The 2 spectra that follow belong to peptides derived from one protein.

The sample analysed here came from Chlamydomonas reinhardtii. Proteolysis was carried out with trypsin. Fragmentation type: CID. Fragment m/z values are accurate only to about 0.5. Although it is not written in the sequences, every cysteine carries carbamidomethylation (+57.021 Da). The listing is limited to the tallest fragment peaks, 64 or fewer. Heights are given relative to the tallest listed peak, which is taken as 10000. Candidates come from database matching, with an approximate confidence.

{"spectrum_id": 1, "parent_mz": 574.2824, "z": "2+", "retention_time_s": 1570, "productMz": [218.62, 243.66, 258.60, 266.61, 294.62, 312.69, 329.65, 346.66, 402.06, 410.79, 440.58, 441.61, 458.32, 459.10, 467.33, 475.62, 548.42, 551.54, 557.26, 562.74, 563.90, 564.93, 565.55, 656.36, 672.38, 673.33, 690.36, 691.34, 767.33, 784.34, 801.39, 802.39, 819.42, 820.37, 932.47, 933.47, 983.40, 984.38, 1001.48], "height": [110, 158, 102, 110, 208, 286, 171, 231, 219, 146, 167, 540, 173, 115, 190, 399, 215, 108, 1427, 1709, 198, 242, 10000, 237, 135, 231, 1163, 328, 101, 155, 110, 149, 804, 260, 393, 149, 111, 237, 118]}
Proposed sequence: QSIEQSEQAK (prob. 99%)
Peak annotations:
690.36 → y6
819.42 → y7
932.47 → y8
656.36 → b6-NH3
984.38 → b9-NH3
565.55 → p-H2O^2
691.34 → y6 M+1
820.37 → y7 M+1
933.47 → y8 M+1

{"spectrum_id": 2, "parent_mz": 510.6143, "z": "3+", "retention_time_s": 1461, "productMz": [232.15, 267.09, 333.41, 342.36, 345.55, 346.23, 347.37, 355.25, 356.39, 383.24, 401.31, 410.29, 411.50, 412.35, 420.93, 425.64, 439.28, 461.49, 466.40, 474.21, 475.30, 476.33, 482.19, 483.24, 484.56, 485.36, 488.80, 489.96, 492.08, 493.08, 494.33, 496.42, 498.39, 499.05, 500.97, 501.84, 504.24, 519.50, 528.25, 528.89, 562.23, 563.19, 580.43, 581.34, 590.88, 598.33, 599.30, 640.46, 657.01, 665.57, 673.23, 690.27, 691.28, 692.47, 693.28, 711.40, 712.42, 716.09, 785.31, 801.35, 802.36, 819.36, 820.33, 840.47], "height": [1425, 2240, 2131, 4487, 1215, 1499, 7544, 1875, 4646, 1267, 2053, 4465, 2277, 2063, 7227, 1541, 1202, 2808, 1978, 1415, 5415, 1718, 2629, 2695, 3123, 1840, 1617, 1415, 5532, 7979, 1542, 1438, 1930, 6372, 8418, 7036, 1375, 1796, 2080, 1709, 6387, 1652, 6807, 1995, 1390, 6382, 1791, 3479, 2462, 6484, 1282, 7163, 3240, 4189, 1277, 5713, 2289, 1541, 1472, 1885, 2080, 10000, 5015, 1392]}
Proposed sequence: RILQSIEQSEQAK (prob. 99%)
Peak annotations:
346.23 → y3
475.30 → y4
562.23 → y5
690.27 → y6
345.55 → y6^2
819.36 → y7
410.29 → y7^2
383.24 → b3
598.33 → b5
711.40 → b6
356.39 → b6^2
840.47 → b7
420.93 → b7^2
528.25 → b9^2
657.01 → b11^2
692.47 → b12^2
802.36 → y7-NH3
355.25 → a3
476.33 → y4 M+1
563.19 → y5 M+1
599.30 → b5 M+1
691.28 → y6 M+1
712.42 → b6 M+1
820.33 → y7 M+1

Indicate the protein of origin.
14-3-3-like protein (erb14, Q7X7A7).

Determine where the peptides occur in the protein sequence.
RILQSIEQSEQAK (66-78), QSIEQSEQAK (69-78).

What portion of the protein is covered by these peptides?
13 of its 247 residues (5%).